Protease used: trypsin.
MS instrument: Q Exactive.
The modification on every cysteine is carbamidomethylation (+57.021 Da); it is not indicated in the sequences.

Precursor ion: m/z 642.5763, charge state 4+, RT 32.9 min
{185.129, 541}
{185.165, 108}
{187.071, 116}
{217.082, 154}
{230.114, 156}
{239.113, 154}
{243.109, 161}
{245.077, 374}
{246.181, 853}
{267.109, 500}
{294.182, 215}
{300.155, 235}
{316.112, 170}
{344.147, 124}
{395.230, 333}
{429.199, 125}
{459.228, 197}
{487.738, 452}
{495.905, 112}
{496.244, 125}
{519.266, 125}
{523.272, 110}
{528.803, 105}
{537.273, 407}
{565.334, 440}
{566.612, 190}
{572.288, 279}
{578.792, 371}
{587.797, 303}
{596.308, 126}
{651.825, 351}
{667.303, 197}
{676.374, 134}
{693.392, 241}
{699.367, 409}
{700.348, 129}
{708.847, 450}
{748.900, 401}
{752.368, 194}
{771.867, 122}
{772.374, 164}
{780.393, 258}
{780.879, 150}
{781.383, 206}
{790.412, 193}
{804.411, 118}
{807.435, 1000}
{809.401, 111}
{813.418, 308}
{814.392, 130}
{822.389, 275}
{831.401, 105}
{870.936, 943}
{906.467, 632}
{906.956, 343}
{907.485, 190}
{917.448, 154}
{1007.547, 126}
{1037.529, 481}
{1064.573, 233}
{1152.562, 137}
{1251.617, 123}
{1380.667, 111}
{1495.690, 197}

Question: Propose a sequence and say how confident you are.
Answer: HEGTLELHGVTQNSGTVNQGLTFK
ID confidence: confident

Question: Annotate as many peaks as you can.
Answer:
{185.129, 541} n/a
{185.165, 108} n/a
{187.071, 116} int(EG)
{217.082, 154} n/a
{230.114, 156} int(TQ)
{239.113, 154} a2
{243.109, 161} int(QN)
{245.077, 374} n/a
{246.181, 853} n/a
{267.109, 500} b2
{294.182, 215} y2
{300.155, 235} n/a
{316.112, 170} n/a
{344.147, 124} n/a
{395.230, 333} y3
{429.199, 125} n/a
{459.228, 197} b8++
{487.738, 452} b9++
{495.905, 112} n/a
{496.244, 125} n/a
{519.266, 125} n/a
{523.272, 110} n/a
{528.803, 105} n/a
{537.273, 407} b10++
{565.334, 440} y5
{566.612, 190} n/a
{572.288, 279} n/a
{578.792, 371} b11-H2O++
{587.797, 303} b11++
{596.308, 126} n/a
{651.825, 351} b12++
{667.303, 197} b6
{676.374, 134} n/a
{693.392, 241} y6
{699.367, 409} n/a
{700.348, 129} n/a
{708.847, 450} b13++
{748.900, 401} n/a
{752.368, 194} b14++
{771.867, 122} b15-H2O++
{772.374, 164} b15-H2O++ iso1
{780.393, 258} b7
{780.879, 150} b15++
{781.383, 206} b15++ iso1
{790.412, 193} y7-NH3
{804.411, 118} n/a
{807.435, 1000} y7
{809.401, 111} n/a
{813.418, 308} n/a
{814.392, 130} n/a
{822.389, 275} b16-H2O++
{831.401, 105} b16++
{870.936, 943} n/a
{906.467, 632} n/a
{906.956, 343} n/a
{907.485, 190} n/a
{917.448, 154} b8
{1007.547, 126} y9
{1037.529, 481} n/a
{1064.573, 233} y10
{1152.562, 137} n/a
{1251.617, 123} n/a
{1380.667, 111} n/a
{1495.690, 197} n/a

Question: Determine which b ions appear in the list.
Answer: b2, b6, b7, b8, b9, b10, b11, b12, b13, b14, b15 and b16.

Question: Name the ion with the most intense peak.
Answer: You are looking at y7 at m/z 807.435, which corresponds to the last 7 residues (NQGLTFK), charge 1+.

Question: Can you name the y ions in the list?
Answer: y2, y3, y5, y6, y7, y9 and y10.